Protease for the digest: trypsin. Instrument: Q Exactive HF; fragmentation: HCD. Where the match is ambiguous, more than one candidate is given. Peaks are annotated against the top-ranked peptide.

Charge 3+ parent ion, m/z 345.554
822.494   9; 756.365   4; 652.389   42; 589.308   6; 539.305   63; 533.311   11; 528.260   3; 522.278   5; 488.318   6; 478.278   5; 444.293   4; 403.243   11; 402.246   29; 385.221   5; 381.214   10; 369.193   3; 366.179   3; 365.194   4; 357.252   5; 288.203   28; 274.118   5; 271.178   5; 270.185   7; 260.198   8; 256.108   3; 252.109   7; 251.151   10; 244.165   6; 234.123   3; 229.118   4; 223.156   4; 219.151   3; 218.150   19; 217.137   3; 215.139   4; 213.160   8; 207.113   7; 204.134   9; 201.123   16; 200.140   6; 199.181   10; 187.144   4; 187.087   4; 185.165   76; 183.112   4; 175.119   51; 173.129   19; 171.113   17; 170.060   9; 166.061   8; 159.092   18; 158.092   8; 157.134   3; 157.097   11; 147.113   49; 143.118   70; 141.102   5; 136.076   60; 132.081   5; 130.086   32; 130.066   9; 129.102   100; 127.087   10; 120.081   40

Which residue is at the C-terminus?
R, that is, arginine.

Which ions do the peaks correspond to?
y1-NH3	158.09
y1	175.12
a2	185.17
b2	213.16
b3	270.19
y2-NH3	271.18
y2	288.20
internal IHN	365.19
y3-NH3	385.22
y3	402.25
internal IIHN	478.28
y4-NH3	522.28
y4	539.31
y5	652.39
y7	822.49

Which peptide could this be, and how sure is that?
LVGIIHNLR (confidence 0.99)

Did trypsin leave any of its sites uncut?
It has none.

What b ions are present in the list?
b2 and b3.

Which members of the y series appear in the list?
y1, y2, y3, y4, y5 and y7.